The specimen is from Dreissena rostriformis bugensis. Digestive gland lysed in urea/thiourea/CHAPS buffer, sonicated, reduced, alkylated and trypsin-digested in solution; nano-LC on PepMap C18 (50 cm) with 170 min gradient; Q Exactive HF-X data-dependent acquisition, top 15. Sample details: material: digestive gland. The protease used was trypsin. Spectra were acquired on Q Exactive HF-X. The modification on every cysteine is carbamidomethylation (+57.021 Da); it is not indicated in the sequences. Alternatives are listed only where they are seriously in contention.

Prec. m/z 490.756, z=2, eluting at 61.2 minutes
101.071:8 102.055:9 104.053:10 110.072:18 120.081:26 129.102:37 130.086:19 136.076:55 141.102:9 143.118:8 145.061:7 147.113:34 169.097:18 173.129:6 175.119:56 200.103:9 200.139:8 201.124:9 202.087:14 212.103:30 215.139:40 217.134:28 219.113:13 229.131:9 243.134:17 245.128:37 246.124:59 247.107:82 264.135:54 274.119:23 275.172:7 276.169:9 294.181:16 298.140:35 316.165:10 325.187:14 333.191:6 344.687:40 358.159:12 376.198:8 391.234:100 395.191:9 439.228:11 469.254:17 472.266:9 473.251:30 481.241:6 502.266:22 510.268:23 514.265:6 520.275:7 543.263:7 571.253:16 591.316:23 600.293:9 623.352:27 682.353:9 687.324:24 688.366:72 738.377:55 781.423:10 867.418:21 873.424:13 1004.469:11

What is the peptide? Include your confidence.
LEDLAYTR
P(correct): 99%
Next best: n/a

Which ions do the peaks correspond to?
175.12: y1, 738.38: y6, 136.08: Y immonium, 215.14: a2, 623.35: y5, 510.27: y4, 867.42: y7, 243.13: b2, 358.16: b3, 439.23: y3, 102.06: E immonium, 276.17: y2
Probable co-eluting peptide: GSPNIMSVSMGHGAK (3+, m/z 491.57): 145.06: b2, 147.11: y1, 275.17: y3, 469.25: y5, 600.29: y6, 687.32: y7, 873.42: y9, 1004.47: y10